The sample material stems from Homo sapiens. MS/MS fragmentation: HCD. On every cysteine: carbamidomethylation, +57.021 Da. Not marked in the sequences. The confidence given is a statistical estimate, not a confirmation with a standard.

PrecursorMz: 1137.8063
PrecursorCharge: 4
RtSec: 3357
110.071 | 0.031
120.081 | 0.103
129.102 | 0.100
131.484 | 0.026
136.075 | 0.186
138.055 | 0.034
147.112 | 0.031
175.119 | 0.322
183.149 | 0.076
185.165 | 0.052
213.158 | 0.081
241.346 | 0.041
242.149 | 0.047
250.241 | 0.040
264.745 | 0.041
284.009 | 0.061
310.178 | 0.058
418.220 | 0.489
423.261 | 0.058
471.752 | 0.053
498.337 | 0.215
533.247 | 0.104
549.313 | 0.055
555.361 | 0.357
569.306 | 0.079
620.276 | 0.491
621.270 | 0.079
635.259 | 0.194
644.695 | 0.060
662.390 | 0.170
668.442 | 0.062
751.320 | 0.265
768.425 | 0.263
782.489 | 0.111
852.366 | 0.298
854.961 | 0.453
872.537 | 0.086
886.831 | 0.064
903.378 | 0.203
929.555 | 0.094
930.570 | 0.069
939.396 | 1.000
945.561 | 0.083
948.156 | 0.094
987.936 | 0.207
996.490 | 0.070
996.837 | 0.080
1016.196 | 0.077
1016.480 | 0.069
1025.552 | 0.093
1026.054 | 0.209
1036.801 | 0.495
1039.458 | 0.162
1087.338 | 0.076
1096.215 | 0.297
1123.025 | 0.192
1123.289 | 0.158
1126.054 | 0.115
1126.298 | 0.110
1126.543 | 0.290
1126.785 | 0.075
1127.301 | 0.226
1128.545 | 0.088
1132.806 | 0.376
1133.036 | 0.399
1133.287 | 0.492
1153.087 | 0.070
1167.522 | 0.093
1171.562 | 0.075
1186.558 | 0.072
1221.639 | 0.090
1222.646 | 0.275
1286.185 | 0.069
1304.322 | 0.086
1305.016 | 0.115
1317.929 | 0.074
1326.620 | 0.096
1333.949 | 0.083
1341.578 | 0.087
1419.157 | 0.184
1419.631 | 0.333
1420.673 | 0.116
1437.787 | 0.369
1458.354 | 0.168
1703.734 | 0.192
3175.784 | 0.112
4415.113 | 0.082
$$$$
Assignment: (+43.01)-FLSRLCQGEELQSDRDETGAYLIDRDPTYFGPILNFLR
Match confidence: 0.90
Modifications: carbamylation on the N-terminus; Molecular formula: C201H307N55O64S; Theoretical neutral mass: 4547.2180 Da; Precursor mass error: -4.8 ppm; Bonds covered: 10 of 37; Source protein: BTB/POZ domain-containing protein KCTD17 (KCTD17, Q8N5Z5); Taxon: Homo sapiens; Precursor neutral mass: 4547.196 Da
Fragment ions:
854.961	y14²⁺
1437.787	y12
175.119	y1
1222.646	y10-NH3
1026.054	y17²⁺ 13C
136.075	imm. Y
662.390	y5
1420.673	b24²⁺
120.081	imm. F
929.555	y8
948.156	y24³⁺
1025.552	y17²⁺
1221.639	y21²⁺
872.537	y7
549.313	y4